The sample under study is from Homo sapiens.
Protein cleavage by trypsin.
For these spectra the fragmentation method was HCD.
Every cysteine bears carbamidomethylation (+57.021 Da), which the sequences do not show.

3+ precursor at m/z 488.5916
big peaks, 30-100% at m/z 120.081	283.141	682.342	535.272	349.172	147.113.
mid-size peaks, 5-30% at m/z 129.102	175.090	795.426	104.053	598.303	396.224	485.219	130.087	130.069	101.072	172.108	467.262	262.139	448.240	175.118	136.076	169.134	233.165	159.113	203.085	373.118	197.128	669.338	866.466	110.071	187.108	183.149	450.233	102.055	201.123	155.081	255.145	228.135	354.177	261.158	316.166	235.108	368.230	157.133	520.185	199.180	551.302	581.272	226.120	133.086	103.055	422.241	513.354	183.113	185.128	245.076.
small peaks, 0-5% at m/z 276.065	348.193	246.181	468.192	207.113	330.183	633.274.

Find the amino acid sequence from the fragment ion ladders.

Given a precursor m/z of 488.5916 and a charge of 3+, the neutral mass equals 1462.753 Da.

y ladder from the C-terminus, baseline water + proton = 19.018:
y1 147.113: +128.095 = K
y2 262.139: +115.026 = D
y3 349.172: +87.033 = S
y4 448.240: +99.068 = V
y5 535.272: +87.032 = S
y6 682.342: +147.070 = F
y7 795.426: +113.084 = L/I
y8 866.466: +71.040 = A
Going from the last y ion to the whole peptide (MH+): 597.29 = a gap that this step does not resolve

b ions in order from the N-terminus, measured from a proton (1.007):
b2 203.085: +202.078 = a gap consistent with A + M, or D + S, or T + T
b? 485.219: +282.134 = a gap that this step does not resolve
b? 598.303: +113.084 = L/I
b? 669.338: +71.035 = A

That gives <202.078><282.134>LALFSVSDK; these steps do not settle the rest. Leu and Ile weigh the same, so both are written L.

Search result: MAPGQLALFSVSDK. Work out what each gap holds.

202.078: MA, 202.078 by calculation
282.134: PGQ, 282.133 by calculation
Its calculated mass is 1462.749 Da, and the precursor gives 1462.753.

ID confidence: 0.99
Interpreted peaks: 101.072 [Imm-Q], 104.053 [Imm-M], 120.081 [Imm-F], 129.102 [y1-18], 130.087 [y1-17], 147.113 [y1], 155.081 [internal PG], 157.133 [internal LA-28], 159.113 [internal SV-28], 175.090 [y3^2], 185.128 [internal LA], 187.108 [internal SV], 203.085 [b2], 207.113 [internal FS-28], 226.120 [internal APG], 233.165 [internal LF-28], 235.108 [internal FS], 261.158 [internal LF], 262.139 [y2], 283.141 [internal PGQ], 330.183 [internal LFS-18], 348.193 [internal LFS], 349.172 [y3], 354.177 [internal APGQ], 396.224 [internal PGQL], 448.240 [y4], 467.262 [internal PGQLA], 468.192 [b5-17], 485.219 [b5], 535.272 [y5], 581.272 [b6-17], 598.303 [b6], 669.338 [b7], 682.342 [y6], 795.426 [y7], 866.466 [y8]